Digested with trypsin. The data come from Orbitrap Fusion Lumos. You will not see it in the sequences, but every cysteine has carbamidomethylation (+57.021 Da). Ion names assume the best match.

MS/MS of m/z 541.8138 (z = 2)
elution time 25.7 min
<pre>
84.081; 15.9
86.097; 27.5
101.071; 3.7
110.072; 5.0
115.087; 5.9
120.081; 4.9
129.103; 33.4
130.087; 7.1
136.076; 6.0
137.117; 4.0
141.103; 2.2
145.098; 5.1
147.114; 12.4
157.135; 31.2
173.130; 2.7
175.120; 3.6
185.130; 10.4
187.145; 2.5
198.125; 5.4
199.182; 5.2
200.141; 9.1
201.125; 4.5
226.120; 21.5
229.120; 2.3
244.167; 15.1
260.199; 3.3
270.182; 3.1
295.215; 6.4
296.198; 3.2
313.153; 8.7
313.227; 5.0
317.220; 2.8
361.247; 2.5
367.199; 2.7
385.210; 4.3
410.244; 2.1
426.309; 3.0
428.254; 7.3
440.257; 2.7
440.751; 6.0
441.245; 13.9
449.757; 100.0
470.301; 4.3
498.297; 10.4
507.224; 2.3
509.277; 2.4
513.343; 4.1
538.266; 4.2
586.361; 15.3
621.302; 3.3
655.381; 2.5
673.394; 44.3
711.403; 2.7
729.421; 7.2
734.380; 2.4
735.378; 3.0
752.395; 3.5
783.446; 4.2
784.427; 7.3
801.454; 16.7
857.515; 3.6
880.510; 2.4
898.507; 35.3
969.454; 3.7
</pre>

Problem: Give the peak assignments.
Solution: 449.76 is y8++, 673.39 is y6+, 898.51 is y8+, 129.10 is y1-H2O+, 157.14 is a2+, 86.10 is immonium L/I, 226.12 is int. PQ, 801.45 is y7+, 84.08 is immonium K-NH3, 586.36 is y5+, 441.25 is y8-NH3++, 147.11 is y1+, 185.13 is b2+, 313.15 is int. PQS, 784.43 is y7-NH3+, 130.09 is y1-NH3+, 440.75 is y8-H2O++, 198.13 is int. PQ-CO, 538.27 is int. PQSPQ, 783.45 is y7-H2O+, 101.07 is immonium Q, 260.20 is y2+, 440.26 is int. PQTL, 655.38 is y6-H2O+, 361.25 is y3+, 410.24 is b4+

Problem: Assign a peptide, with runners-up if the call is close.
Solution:
* ALPQSPQTLK, 99%

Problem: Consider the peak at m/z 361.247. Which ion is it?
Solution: The peak at m/z 361.247 is y3+: the last 3 residues (TLK), charge 1+.